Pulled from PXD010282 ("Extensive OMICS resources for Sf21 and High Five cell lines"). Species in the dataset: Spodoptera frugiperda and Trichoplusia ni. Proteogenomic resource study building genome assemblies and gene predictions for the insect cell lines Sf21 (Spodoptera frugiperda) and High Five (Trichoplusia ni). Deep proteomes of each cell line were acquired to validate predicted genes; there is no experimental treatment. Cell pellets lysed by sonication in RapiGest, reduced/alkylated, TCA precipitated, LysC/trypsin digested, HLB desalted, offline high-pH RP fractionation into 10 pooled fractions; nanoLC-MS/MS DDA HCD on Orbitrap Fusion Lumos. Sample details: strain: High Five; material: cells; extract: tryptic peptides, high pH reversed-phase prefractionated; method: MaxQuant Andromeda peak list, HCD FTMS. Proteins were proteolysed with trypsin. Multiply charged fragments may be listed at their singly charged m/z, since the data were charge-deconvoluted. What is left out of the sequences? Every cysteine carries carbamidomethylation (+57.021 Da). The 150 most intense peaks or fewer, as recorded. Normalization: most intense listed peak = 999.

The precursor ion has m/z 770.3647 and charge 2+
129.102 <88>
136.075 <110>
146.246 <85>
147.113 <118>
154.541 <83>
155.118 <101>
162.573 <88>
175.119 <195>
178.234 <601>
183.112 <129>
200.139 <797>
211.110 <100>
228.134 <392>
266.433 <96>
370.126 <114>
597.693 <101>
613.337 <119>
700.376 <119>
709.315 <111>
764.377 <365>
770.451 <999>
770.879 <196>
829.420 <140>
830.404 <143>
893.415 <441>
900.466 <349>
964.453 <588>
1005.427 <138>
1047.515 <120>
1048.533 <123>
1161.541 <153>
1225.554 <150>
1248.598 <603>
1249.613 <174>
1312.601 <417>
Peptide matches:
1. NLSNFAESAM[Oxidation]AVNR (confidence 90%)
Modified residues: oxidation on M10; Calculated mass: 1538.7147 Da; Explained intensity: 50%; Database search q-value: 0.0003; Precursor neutral mass: 1538.715 Da
Annotation: 175.119: y1, 200.139: a2, 211.110: b2-NH3, 228.134: b2, 700.376: y7-CH4SO, 764.377: y7, 829.420: y8-CH4SO, 893.415: y8, 964.453: y9, 1225.554: y11, 1248.598: y12-CH4SO, 1312.601: y12